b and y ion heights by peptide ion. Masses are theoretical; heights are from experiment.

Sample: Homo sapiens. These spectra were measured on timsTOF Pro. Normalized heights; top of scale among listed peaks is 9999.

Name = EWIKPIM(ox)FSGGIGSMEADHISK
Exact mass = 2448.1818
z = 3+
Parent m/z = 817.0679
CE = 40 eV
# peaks
1074.488 [9999] <y(10)>
234.145 [7885] <y(2)>
930.435 [7353] <y(8)>
484.288 [6611] <y(4)>
347.229 [6191] <y(3)>
1017.467 [5820] <y(9)>
316.129 [5449] <b(2)>
651.311 [5395] <y(13)++>
465.721 [5185] <y(8)++>
1067.537 [4760] <y(20)++>
898.421 [4497] <y(17)++>
688.358 [4074] <b(12)++>
946.948 [4074] <y(18)++>
557.308 [4021] <b(4)>
594.290 [3967] <y(11)++>
670.352 [3862] <y(6)>
1108.529 [3598] <b(20)++>
799.394 [3332] <y(7)>
429.213 [3122] <b(3)>
694.827 [3122] <y(14)++>
1010.995 [3122] <y(19)++>
631.816 [3069] <b(11)++>
599.315 [2910] <y(5)>
622.801 [2910] <y(12)++>
1244.594 [2856] <y(12)>
716.868 [2805] <b(13)++>
537.748 [2751] <y(10)++>
1205.602 [2434] <b(10)>
1301.615 [2169] <y(13)>
1152.045 [2010] <b(21)++>
1061.549 [1852] <b(8)>
914.480 [1587] <b(7)>
1051.987 [1534] <b(19)++>
1148.581 [1217] <b(9)>
1432.729 [1111] <b(13)>
384.226 [688] <b(6)++>
1187.573 [688] <y(11)>
1375.708 [582] <b(12)>
841.879 [529] <y(16)++>
1262.624 [529] <b(11)>

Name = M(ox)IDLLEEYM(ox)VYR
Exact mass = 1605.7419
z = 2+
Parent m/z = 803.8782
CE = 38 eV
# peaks
489.238 [9999] <b(4)>
1231.603 [6635] <y(9)>
876.392 [6259] <y(6)>
584.286 [5605] <y(4)>
731.364 [4392] <b(6)>
602.322 [2802] <b(5)>
1005.435 [2336] <y(7)>
376.154 [2242] <b(3)>
1118.519 [2242] <y(8)>

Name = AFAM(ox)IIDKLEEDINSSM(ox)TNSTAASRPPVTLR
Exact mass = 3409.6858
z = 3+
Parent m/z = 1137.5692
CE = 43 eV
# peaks
735.905 [9999] <y(14)++>
685.381 [9540] <y(13)++>
778.380 [7245] <b(7)>
1019.559 [6327] <b(9)>
663.353 [5414] <b(6)>
550.269 [4677] <b(5)>
1374.677 [4587] <y(25)++>
1253.116 [4035] <y(23)++>
290.150 [3303] <b(3)>
925.558 [2477] <y(8)>
1196.574 [2110] <y(22)++>
1431.219 [2110] <y(26)++>
1317.164 [1284] <y(24)++>
437.185 [917] <b(4)>

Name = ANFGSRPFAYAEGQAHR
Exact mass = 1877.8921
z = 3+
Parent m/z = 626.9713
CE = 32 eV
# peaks
568.295 [9999] <y(5)>
773.879 [6445] <y(14)++>
697.338 [6332] <y(6)>
466.223 [5668] <y(8)++>
847.413 [4887] <y(15)++>
633.310 [3999] <b(6)>
1002.475 [3999] <y(9)>
365.685 [3945] <b(7)++>
384.691 [3945] <y(7)++>
768.375 [3889] <y(7)>
349.172 [3667] <y(6)++>
656.309 [3554] <b(12)++>
383.215 [3501] <y(3)>
623.802 [3501] <y(11)++>
474.738 [3388] <b(9)++>
784.368 [3388] <b(15)++>
591.788 [3278] <b(11)++>
931.438 [2666] <y(8)>
511.274 [2444] <y(4)>
877.432 [2444] <b(8)>
948.469 [1888] <b(9)>
390.177 [1500] <b(4)>
904.435 [1278] <y(16)++>
333.156 [1166] <b(3)>
684.820 [722] <b(13)++>

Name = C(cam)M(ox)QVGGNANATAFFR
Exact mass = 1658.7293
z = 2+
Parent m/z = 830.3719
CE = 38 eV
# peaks
436.132 [9999] <b(3)>
535.200 [5429] <b(4)>
1224.612 [4785] <y(12)>
1125.544 [3318] <y(11)>
469.256 [3188] <y(3)>
897.458 [2973] <y(8)>
1352.671 [2629] <y(13)>
641.341 [2500] <y(5)>
308.073 [2457] <b(2)>
649.243 [2370] <b(6)>
540.293 [2241] <y(4)>
322.187 [2198] <y(2)>
763.286 [2069] <b(7)>
592.222 [2026] <b(5)>
712.378 [1982] <y(6)>
834.323 [1723] <b(8)>
826.421 [1293] <y(7)>
1068.522 [1034] <y(10)>
1120.451 [948] <b(11)>
1011.501 [905] <y(9)>

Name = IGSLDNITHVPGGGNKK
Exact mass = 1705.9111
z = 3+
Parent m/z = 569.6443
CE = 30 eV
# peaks
657.368 [9999] <y(7)>
797.421 [5107] <y(16)++>
611.339 [3564] <y(12)++>
668.852 [3051] <y(13)++>
329.188 [2961] <y(7)++>
1336.697 [2386] <y(13)>
275.208 [2235] <y(2)>
994.543 [2235] <y(10)>
476.248 [2206] <b(9)++>
1318.675 [1872] <b(14)>
560.315 [1510] <y(6)>
768.910 [1420] <y(15)++>
756.436 [1299] <y(8)>
486.256 [1238] <b(5)>
503.294 [1238] <y(5)>
1107.627 [1208] <y(11)>
600.299 [815] <b(6)>
951.489 [755] <b(9)>
389.251 [725] <y(3)>
713.383 [695] <b(7)>
893.495 [332] <y(9)>
446.272 [302] <y(4)>
1050.558 [302] <b(10)>

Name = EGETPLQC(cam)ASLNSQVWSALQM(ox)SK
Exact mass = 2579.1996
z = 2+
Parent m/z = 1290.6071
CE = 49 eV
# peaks
755.357 [9999] <b(7)>
509.239 [8300] <y(4)>
915.388 [5898] <b(8)>
627.298 [5800] <b(6)>
381.180 [5600] <y(3)>
514.214 [5200] <b(5)>
1065.540 [3899] <y(9)>
622.323 [3701] <y(5)>
780.392 [3701] <y(7)>
1387.616 [3300] <b(13)>
966.471 [2600] <y(8)>
693.360 [2199] <y(6)>
1394.673 [1400] <y(12)>